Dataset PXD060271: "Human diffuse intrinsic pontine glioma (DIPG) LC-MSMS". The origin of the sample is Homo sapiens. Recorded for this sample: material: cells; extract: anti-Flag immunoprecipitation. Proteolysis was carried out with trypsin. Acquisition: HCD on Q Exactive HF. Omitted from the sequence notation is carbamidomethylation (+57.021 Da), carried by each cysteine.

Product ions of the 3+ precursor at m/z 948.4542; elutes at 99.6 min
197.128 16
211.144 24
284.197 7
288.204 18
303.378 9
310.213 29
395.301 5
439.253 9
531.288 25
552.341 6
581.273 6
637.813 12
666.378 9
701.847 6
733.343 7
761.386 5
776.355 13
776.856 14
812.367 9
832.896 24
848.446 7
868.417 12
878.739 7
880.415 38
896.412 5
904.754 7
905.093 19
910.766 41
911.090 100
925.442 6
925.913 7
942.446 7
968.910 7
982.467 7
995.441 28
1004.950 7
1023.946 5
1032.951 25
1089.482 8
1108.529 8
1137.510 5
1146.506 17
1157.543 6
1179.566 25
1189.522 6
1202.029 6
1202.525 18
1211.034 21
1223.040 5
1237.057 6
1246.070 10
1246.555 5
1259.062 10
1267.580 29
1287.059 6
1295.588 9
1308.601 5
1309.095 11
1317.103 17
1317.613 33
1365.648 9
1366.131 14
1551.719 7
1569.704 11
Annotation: 288.204 y(2) +IR, 531.288 y(4) +NE, 733.343 y(6) +SD, 880.415 y(7) +F, 995.441 y(8) +D, 1108.529 y(9) +I, 1179.566 y(10) +A, 1569.704 y(13) +QFD, 968.910 y(16) 2+ +TLD(+37.95), 1032.951 y(18) 2+ +GA, 1089.482 y(19) 2+ +L, 1146.506 y(20) 2+ +N, 1211.034 y(21) 2+ +E, 1267.580 y(22) 2+ +I, 1317.103 y(23) 2+ +V, 1365.648 y(24) 2+ +P, 211.144 b(2) +IP, 310.213 b(3) +V, 552.341 b(5) +IE, 666.378 b(6) +N, 581.273 y(10)-H2O 2+, 1551.719 y(13)-H2O, 776.355 y(13)-H2O 2+, 776.856 y(13)-NH3 2+, 1023.946 y(18)-H2O 2+, 1137.510 y(20)-H2O 2+, 1202.029 y(21)-H2O 2+, 1202.525 y(21)-NH3 2+, 1259.062 y(22)-NH3 2+, 1308.601 y(23)-NH3 2+, 942.446 prec-H2O 3+, 197.128 int PV, 439.253 int PVIE, 1309.095 y(23)-NH3 2+ isotope, 1317.613 y(23) 2+ isotope
Candidate sequences: {"IPVIENLGATLDQFDAIDFSDNEIR and a calcium ion in place of two protons (+37.947 Da), position not fixed by the fragments": "90%"}
Protein: U2 small nuclear ribonucleoprotein A' (SNRPA1, P09661) | Measured neutral mass: 2842.341 Da